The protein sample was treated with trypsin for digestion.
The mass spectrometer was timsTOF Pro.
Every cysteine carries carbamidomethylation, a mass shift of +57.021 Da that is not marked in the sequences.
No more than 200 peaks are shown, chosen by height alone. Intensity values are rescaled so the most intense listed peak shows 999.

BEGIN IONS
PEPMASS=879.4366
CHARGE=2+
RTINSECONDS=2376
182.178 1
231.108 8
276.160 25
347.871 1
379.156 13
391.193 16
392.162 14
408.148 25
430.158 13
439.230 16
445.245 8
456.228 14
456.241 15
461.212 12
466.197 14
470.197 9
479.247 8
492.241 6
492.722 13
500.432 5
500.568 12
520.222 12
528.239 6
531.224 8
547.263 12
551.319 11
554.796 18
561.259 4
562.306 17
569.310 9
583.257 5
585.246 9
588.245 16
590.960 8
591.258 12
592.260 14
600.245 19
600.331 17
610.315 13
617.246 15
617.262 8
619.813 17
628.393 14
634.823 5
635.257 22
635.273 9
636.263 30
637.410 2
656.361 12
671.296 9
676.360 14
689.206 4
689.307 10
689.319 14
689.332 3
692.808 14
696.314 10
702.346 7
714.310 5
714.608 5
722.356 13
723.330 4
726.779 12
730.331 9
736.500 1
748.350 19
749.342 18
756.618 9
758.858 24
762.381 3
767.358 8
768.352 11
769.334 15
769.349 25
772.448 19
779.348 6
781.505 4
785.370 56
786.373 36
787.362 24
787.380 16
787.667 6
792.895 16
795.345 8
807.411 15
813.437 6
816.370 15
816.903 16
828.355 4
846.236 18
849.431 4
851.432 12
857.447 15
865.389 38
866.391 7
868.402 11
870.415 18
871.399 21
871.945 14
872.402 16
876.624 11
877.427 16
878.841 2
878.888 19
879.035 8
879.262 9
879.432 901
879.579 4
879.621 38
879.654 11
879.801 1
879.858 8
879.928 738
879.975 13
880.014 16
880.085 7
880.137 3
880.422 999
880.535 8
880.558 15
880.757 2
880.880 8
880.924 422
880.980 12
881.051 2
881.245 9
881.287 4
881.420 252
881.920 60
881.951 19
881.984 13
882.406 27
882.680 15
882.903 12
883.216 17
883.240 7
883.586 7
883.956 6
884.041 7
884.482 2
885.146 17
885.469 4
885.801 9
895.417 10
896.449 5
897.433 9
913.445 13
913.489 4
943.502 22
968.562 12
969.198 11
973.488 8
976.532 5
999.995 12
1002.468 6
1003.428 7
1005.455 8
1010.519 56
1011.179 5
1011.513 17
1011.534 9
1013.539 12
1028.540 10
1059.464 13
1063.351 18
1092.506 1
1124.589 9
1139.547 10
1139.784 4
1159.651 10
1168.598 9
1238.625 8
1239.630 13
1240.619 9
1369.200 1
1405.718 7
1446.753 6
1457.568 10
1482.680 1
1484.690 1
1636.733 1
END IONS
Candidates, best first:
- SSTMLDLPKPPAEDTR - moderate, 70%
- something unlisted - very low, 30%
Precursor neutral mass: 1756.859 Da
Peak identities: y2 276.160; y3 391.193; y5 591.258; y7 785.370; y9 1010.519; y10²⁺ 562.306; y11²⁺ 619.813; y12²⁺ 676.360; b6 635.273; b7 748.350; b9 973.488; b12 1238.625; b14 1482.680; y6-NH3 671.296; y7-H2O 767.358; y7-NH3 768.352; y8-NH3 896.449; b6-H2O 617.262; b7-H2O 730.331; prec-H2O²⁺ 870.415; prec²⁺ 879.432; y7 M+1 786.373; y7 M+2 787.380